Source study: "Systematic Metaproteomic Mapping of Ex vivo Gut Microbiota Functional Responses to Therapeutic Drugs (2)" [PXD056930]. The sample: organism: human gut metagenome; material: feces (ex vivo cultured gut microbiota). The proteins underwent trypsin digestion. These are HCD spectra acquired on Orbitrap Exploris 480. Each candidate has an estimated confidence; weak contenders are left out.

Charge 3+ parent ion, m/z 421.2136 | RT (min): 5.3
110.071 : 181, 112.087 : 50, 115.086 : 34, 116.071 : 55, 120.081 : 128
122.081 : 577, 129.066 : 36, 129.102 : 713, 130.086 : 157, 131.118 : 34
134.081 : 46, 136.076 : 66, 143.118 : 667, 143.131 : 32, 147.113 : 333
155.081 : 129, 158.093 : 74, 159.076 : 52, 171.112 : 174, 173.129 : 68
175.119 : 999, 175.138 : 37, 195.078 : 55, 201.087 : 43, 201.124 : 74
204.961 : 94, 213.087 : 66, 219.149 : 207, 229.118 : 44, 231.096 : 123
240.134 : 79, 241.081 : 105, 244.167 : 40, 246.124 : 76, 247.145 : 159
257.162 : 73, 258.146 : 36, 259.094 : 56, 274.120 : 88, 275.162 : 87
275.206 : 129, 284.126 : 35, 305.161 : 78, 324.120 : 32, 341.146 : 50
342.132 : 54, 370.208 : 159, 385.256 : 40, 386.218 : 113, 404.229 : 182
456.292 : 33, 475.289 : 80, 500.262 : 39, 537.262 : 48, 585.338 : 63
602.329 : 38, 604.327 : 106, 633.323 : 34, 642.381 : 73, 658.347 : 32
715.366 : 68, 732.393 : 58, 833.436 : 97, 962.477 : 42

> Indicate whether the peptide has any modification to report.
No, nothing to report.

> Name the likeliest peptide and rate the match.
AVEETQEAEKK (99%)

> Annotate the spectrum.
| m/z | ion |
|---|---|
| 129.102 | y1-H2O |
| 130.086 | y1-NH3 |
| 143.118 | a2 |
| 147.113 | y1 |
| 171.112 | b2 |
| 275.206 | y2 |
| 475.289 | y4 |
| 537.262 | y9-H2O(2+) |
| 604.327 | y5 |
| 715.366 | y6-NH3 |
| 732.393 | y6 |
| 833.436 | y7 |
| 962.477 | y8 |

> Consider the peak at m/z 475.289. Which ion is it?
m/z 475.289 is labelled y4, which refers to the last 4 residues (AEKK), charge 1+.